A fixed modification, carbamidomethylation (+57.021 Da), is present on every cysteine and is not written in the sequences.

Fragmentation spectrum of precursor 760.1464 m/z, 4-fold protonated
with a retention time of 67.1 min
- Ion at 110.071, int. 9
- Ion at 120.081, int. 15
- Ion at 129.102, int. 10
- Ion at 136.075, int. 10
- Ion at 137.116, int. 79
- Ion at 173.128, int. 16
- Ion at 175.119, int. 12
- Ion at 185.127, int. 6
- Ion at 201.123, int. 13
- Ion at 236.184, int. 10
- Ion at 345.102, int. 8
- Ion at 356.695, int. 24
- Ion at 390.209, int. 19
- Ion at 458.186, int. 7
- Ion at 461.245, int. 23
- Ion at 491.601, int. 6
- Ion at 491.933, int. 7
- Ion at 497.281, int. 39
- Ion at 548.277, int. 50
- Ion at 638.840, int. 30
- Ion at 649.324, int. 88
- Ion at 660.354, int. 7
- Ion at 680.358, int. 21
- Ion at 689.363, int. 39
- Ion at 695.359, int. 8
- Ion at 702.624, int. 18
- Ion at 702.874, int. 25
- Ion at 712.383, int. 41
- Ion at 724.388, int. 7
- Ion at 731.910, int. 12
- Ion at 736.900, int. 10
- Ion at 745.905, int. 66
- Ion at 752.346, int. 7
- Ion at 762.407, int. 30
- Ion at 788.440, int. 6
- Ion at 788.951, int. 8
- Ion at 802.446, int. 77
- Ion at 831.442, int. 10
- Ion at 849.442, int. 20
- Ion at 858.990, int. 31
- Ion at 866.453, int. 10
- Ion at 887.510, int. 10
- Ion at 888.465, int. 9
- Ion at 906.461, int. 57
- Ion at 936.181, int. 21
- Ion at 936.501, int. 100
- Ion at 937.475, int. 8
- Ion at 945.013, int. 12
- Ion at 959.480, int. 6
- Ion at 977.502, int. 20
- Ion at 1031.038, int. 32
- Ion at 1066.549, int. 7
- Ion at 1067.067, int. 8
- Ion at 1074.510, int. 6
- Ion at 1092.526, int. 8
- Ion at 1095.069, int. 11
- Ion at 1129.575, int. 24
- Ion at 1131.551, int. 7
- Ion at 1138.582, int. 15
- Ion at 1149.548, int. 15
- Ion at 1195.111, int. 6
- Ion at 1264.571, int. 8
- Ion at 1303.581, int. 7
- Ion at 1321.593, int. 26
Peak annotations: 175.119 -> y1 +R; 390.209 -> y3 +SQ; 461.245 -> y4 +A; 548.277 -> y5 +S; 649.324 -> y6 +T; 762.407 -> y7 +L; 849.442 -> y8 +S; 906.461 -> y9 +G; 977.502 -> y10 +A; 1092.526 -> y11 +D; 1149.548 -> y12 +G; 1264.571 -> y13 +D; 1321.593 -> y14 +G; 712.383 -> b6; 356.695 -> b6 2+; 497.281 -> b9 2+ +PAL; 638.840 -> b12 2+ +PAD; 689.363 -> b13 2+ +T; 745.905 -> b14 2+ +L; 802.446 -> b15 2+ +L; 858.990 -> b16 2+ +L; 945.013 -> b18 2+ +GD; 1031.038 -> b20 2+ +GD; 1066.549 -> b21 2+ +A; 1095.069 -> b22 2+ +G; 1138.582 -> b23 2+ +S; 959.480 -> y10-H2O; 1074.510 -> y11-H2O; 1303.581 -> y14-H2O; 695.359 -> b6-NH3; 680.358 -> b13-H2O 2+; 736.900 -> b14-H2O 2+; 936.501 -> b18-NH3 2+; 1129.575 -> b23-H2O 2+; 173.128 -> internal SL-CO; 185.127 -> internal AL; 201.123 -> internal SL; 345.102 -> internal GDGD
Assignment: RRVGQDPALPADTLLLGDGDAGSLTSASQR
Confidence in the match: near certain
Modified residues: none | Elemental formula: C126H213N41O46 | Explained intensity: 76% | Bonds covered: 19 of 29 | Protein match: Chromosome transmission fidelity protein 18 homolog (CHTF18, Q8WVB6) | Observed mass: 3036.556 Da | Order not fixed by the main ion series: R1-D6, P7-L9, P10-D12, S28-Q29

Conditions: The sample was taken from Homo sapiens. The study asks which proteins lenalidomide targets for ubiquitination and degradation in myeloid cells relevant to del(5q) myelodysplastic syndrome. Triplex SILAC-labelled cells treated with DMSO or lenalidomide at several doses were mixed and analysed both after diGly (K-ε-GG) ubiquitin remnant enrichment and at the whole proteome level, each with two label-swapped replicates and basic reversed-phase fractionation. Sample details: extract: whole proteome; method: triplex SILAC (light/medium/heavy), basic reversed-phase fractionation, Q Exactive; silac mix: light lenalidomide 1 uM, medium lenalidomide 10 uM, heavy DMSO; fraction: 06. Protein cleavage by trypsin. Method used for fragmentation: HCD.